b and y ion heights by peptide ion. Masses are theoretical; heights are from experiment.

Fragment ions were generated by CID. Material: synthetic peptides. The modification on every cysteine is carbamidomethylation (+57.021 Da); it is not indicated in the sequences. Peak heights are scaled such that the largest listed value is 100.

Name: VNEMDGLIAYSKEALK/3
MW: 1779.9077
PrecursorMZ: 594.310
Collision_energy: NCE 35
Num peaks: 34
214.12 6 b2
260.20 1 y2
331.23 1 y3
338.21 1 y6^2
343.16 5 b3
419.74 2 y7^2
455.26 2 y8^2
460.28 2 y4
474.20 2 b4
511.80 3 y9^2
568.34 4 y10^2
588.37 9 y5
589.23 2 b5
596.85 2 y11^2
646.25 1 b6
654.36 42 y12^2
661.33 3 b12^2
675.40 2 y6
719.88 34 y13^2
725.85 1 b13^2
759.33 1 b7
761.37 6 b14^2
784.41 100 y14^2
817.91 2 b15^2
841.43 43 y15^2
872.42 1 b8
909.50 2 y8
943.46 1 b9
1022.59 1 y9
1106.52 1 b10
1135.67 1 y10
1192.69 1 y11
1193.55 1 b11
1307.72 1 y12

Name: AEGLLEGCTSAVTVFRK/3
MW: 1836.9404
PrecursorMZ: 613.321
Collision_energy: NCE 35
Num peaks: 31
201.09 6 b2
258.11 9 b3
275.18 1 y4^2
303.21 1 y2
371.19 9 b4
375.24 1 y6^2
410.76 1 y7^2
450.28 2 y3
454.27 1 y8^2
484.28 8 b5
504.80 1 y9^2
549.35 3 y4
584.81 2 y10^2
613.32 1 b6
613.32 1 y11^2
650.40 4 y5
670.34 1 b7
677.84 41 y12^2
734.38 89 y13^2
749.47 3 y6
790.93 7 y14^2
819.44 100 y15^2
820.50 21 y7
830.37 1 b8
846.42 1 b16^2
883.96 2 y16^2
907.54 1 y8
931.42 1 b9
1008.58 2 y9
1089.49 1 b11
1225.64 1 y11

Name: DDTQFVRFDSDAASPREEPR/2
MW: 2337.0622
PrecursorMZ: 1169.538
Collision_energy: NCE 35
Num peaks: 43
332.11 1 b3
401.21 2 y3
530.26 2 y4
564.28 1 y10^2
606.27 1 b10^2
607.24 1 b5
665.31 1 y12^2
686.36 1 y5
699.30 1 b12^2
706.30 1 b6
738.84 1 y13^2
778.34 1 b14^2
783.41 4 y6
816.89 1 y14^2
862.41 2 b7
866.42 1 y15^2
870.44 2 y7
904.91 1 b16^2
939.96 1 y16^2
941.48 2 y8
969.43 2 b17^2
1009.47 8 b8
1012.52 64 y9
1033.96 14 b18^2
1054.51 49 y18^2
1082.48 33 b19^2
1112.02 100 y19^2
1124.50 43 b9
1127.54 3 y10
1211.53 6 b10
1214.58 39 y11
1326.56 40 b11
1329.60 2 y12
1397.60 1 b12
1468.63 2 b13
1476.67 1 y13
1555.67 3 b14
1632.77 1 y14
1652.72 1 b15
1731.84 1 y15
1808.82 2 b16
1878.91 1 y16
1937.86 2 b17

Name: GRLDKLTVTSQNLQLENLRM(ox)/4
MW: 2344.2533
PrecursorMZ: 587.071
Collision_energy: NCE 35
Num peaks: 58
166.05 1 y1
214.13 1 b2
218.12 1 y3^2
221.62 1 b4^2
228.48 1 b6^3
275.14 1 y4^2
285.67 1 b5^2
295.18 1 b8^3
322.15 11 y2
327.21 1 b3
339.67 3 y5^2
342.21 1 b6^2
357.88 1 b10^3
392.74 2 b7^2
396.21 14 y6^2
400.56 1 b11^3
435.24 7 y3
438.58 22 b12^3
442.24 11 b4
442.27 11 b8^2
460.24 14 y7^2
476.27 72 b13^3
492.80 7 b9^2
516.78 8 y8^2
518.96 34 b14^3
536.31 6 b10^2
549.28 29 y4
556.65 58 b15^3
570.34 2 b5
573.80 5 y9^2
599.67 3 b16^3
600.34 15 b11^2
637.68 5 b17^3
637.83 5 y10^2
657.36 100 b12^2
673.69 2 y17^3
678.32 45 y5
681.35 1 y11^2
683.42 1 b6
711.38 1 y18^3
713.90 53 b13^2
727.41 84 b19^3
777.93 61 b14^2
781.40 1 y13^2
791.41 55 y6
831.93 1 y14^2
834.48 19 b15^2
883.54 1 b8
888.47 1 y15^2
899.00 5 b16^2
919.47 22 y7
952.52 1 y16^2
956.02 3 b17^2
984.58 1 b9
1010.03 1 y17^2
1032.55 1 y8
1071.62 1 b10
1090.61 1 b19^2

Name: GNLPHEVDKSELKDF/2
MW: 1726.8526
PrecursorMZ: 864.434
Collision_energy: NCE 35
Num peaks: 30
285.16 1 b3
382.21 1 b4
409.21 11 y3
491.25 2 y8^2
495.75 1 b9^2
519.27 2 b5
522.29 15 y4
603.79 3 b11^2
605.30 2 y10^2
648.31 17 b6
651.33 7 y5
660.33 26 b12^2
673.83 12 y11^2
722.36 86 y12^2
724.38 81 b13^2
738.37 10 y6
747.38 18 b7
778.90 12 y13^2
781.89 100 b14^2
866.46 1 y7
981.49 12 y8
990.50 11 b9
1077.53 2 b10
1080.56 11 y9
1206.57 29 b11
1209.60 10 y10
1319.66 37 b12
1346.66 4 y11
1443.71 11 y12
1556.80 1 y13